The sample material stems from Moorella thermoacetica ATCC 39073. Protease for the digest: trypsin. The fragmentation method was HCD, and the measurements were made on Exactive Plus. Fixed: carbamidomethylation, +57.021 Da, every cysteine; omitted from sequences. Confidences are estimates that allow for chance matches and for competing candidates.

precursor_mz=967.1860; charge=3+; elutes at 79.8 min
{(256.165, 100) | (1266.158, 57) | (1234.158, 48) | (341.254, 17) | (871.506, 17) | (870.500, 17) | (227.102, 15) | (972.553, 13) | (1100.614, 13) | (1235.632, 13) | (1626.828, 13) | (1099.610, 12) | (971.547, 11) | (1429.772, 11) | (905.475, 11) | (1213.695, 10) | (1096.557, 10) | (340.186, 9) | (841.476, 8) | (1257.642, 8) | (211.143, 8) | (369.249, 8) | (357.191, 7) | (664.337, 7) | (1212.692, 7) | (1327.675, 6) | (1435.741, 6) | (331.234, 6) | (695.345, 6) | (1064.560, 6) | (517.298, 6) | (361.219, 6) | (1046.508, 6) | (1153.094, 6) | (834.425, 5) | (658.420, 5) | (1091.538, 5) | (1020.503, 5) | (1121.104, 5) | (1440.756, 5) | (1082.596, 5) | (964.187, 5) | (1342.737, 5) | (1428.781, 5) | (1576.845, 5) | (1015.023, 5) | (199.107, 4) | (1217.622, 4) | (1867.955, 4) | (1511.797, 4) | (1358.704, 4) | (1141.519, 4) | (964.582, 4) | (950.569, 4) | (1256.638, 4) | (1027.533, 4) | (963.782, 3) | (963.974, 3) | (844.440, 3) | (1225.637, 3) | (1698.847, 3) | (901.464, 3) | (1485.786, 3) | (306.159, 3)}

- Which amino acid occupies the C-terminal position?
  K = lysine.

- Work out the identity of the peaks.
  {"331.23": "y3", "517.30": "y5", "664.34": "y6", "834.43": "y8", "905.48": "y9", "1020.50": "y10", "1091.54": "y11", "1485.79": "y15", "901.46": "y17^2+", "1015.02": "y19^2+", "1096.56": "y20^2+", "1153.09": "y21^2+", "1217.62": "y22^2+", "1266.16": "y23^2+", "256.17": "b3", "369.25": "b4", "871.51": "b8", "1511.80": "b13", "841.48": "y9-CH4SO", "1027.53": "y11-CH4SO", "1257.64": "y13-H2O", "1064.56": "y20-CH4SO^2+", "1121.10": "y21-CH4SO^2+", "1234.16": "y23-CH4SO^2+", "341.25": "a4", "199.11": "internal PE-CO", "211.14": "internal IP", "227.10": "internal PE", "340.19": "internal IPE"}

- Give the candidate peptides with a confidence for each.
  ALAIPEIYNLCRPLAIADAGLM[Oxidation]GEAIK
Reliability: 99%

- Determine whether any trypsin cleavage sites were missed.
  No, none.

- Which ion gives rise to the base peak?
  mz=256.165; ion=b3; description=the first 3 residues (ALA), charge 1+

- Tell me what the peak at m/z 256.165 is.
  m/z 256.165 = b3; the first 3 residues (ALA), charge 1+.

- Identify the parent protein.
  4-hydroxythreonine-4-phosphate dehydrogenase (Moth_0727, Q2RKJ4), residues 24 to 50 (not unique: other genes encoding it, 1).